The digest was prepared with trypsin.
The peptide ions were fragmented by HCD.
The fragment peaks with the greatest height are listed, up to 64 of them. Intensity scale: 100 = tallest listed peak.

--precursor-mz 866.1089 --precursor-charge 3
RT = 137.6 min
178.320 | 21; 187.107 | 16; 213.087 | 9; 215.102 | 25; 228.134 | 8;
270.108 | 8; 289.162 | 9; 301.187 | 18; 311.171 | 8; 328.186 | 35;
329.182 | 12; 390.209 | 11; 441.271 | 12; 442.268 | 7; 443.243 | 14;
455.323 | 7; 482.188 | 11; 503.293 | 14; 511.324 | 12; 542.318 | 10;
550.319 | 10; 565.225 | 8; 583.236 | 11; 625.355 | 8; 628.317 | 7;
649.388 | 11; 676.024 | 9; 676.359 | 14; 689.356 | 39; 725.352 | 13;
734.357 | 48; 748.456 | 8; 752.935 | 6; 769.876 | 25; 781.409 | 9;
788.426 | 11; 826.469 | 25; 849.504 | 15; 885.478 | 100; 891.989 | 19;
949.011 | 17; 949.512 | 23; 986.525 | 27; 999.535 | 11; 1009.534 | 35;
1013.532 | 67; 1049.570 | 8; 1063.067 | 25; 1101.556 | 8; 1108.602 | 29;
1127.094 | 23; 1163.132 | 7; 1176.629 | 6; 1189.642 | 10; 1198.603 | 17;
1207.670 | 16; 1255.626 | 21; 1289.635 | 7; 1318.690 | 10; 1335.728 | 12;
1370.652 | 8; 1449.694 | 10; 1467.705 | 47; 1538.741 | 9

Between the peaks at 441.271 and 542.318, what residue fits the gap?
Gap: 101.047 | Match: threonine (T) | Residue mass: 101.048

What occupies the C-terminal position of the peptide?
Arginine, written R.

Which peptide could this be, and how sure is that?
DVLLTTSSLQAPDGPDTPVGELTGGR
ID confidence: almost certain, 99%
Close rivals: nothing close

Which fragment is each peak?
289.162: y3+ | 390.209: y4+ | 503.293: y5+ | 689.356: y7+ | 788.426: y8+ | 885.478: y9+ | 443.243: y9++ | 986.525: y10+ | 1101.556: y11+ | 1198.603: y12+ | 1255.626: y13+ | 628.317: y13++ | 1370.652: y14+ | 1467.705: y15+ | 734.357: y15++ | 1538.741: y16+ | 769.876: y16++ | 215.102: b2+ | 328.186: b3+ | 441.271: b4+ | 542.318: b5+ | 1449.694: y15-H2O+ | 725.352: y15-H2O++ | 625.355: b6-H2O+ | 187.107: a2+ | 213.087: int(PD) | 270.108: int(PDG) | 311.171: int(SLQ-H2O) | 329.182: int(SLQ) | 482.188: int(PDGPD) | 583.236: int(PDGPDT)